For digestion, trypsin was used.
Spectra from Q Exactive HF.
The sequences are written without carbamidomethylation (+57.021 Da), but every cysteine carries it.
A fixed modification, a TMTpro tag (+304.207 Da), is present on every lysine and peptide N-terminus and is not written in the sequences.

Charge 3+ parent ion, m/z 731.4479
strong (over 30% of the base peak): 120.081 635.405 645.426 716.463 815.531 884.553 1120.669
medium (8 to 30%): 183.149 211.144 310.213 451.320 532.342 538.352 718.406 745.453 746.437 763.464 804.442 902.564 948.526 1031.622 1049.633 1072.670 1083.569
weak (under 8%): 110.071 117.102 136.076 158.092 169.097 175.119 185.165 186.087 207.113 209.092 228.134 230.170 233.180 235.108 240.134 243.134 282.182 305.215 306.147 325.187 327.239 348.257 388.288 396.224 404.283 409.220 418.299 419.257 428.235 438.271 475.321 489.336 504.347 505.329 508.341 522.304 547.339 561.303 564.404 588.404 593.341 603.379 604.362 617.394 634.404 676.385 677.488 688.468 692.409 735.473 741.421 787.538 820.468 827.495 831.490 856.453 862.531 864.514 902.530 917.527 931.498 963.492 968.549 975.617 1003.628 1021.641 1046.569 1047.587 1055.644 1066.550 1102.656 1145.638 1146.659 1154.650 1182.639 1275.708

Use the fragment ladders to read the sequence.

The neutral mass of the precursor (m/z 731.4479, 3+) is 2191.322 Da.

y ladder (C-terminus first), start = water + proton (19.018):
y1 451.320: +432.302 = K(+304.21)
y2 538.352: +87.032 = S
y3 635.405: +97.053 = P
y4 763.464: +128.059 = Q
y5 862.531: +99.067 = V
y6 975.617: +113.086 = L/I
y7 1072.670: +97.053 = P
From: last y ion; to: whole peptide (MH+); difference: 1119.66 = a gap (residues unknown)

The b ladder begins at 1.007 (a proton) and is read from the N-terminus:
b1 419.257: +418.250 = N with the terminal +304.21
b2 532.342: +113.085 = L/I
b3 645.426: +113.084 = L/I
b4 716.463: +71.037 = A
b5 815.531: +99.068 = V
b6 902.564: +87.033 = S
b7 1049.633: +147.069 = F
b8 1120.669: +71.036 = A

With a calculated mass of 2191.323 Da, NILAVSFAPLVQPSK is the matched peptide. The mass differences alone cannot distinguish L from I.

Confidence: almost certain, 99%
Peak assignments: y3 635.405, b4 716.463, b6-H2O 884.553, b3 645.426, b5 815.531, b8 1120.669, imm(F) 120.081, b7-H2O 1031.622, b6 902.564, y1 451.320, int. PL 211.144, y4-NH3 746.437, int. PL-CO 183.149, b2 532.342, y2 538.352, y7 1072.670, y4-H2O 745.453, y4 763.464, b7 1049.633, int. PLV 310.213, int. PLVQ 438.271, b1 419.257, y5 862.531, tag ion 305.215, int. VQP 325.187, int. VQ 228.134, int. AP 169.097, a7 1021.641, int. APL 282.182, int. SF 235.108, a5 787.538, y7-NH3 1055.644, b8-H2O 1102.656, int. SFA 306.147, int. SF-CO 207.113, a2 504.347, y3-H2O 617.394, a4 688.468, y6 975.617